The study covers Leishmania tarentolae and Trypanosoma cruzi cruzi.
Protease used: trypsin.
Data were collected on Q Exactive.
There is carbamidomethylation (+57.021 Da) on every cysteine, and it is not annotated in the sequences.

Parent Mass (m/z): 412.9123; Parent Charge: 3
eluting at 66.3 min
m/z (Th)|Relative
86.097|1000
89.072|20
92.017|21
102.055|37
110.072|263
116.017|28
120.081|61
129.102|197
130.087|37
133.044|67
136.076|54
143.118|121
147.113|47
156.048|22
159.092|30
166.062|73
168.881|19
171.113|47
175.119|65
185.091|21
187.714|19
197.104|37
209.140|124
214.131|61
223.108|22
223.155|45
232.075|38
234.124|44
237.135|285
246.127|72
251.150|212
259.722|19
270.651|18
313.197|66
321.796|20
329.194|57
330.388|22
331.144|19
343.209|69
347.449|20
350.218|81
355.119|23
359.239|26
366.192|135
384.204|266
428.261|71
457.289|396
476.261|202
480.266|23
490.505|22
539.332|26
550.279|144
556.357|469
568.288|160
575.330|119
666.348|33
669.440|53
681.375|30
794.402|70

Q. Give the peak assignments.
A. 147.113 = y1 +K, 457.289 = y4 +GRP, 556.357 = y5 +V, 669.440 = y6 +I, 237.135 = b2 +HV, 384.204 = b3 +F, 568.288 = b5 +PS, 681.375 = b6 +I, 129.102 = y1-H2O, 130.087 = y1-NH3, 539.332 = y5-NH3, 366.192 = b3-H2O, 550.279 = b5-H2O, 209.140 = a2, 185.091 = internal PS, 214.131 = internal GR, 313.197 = internal VGR, 86.097 = imm L/I, 110.072 = imm H, 120.081 = imm F

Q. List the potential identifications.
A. HVFPSIVGRPK (secure, 99%)

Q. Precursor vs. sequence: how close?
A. The calculated value is m/z 412.9119, and the resulting error is +1.0 ppm.

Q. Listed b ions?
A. b2, b3, b5 and b6.

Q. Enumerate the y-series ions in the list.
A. y1, y4, y5 and y6.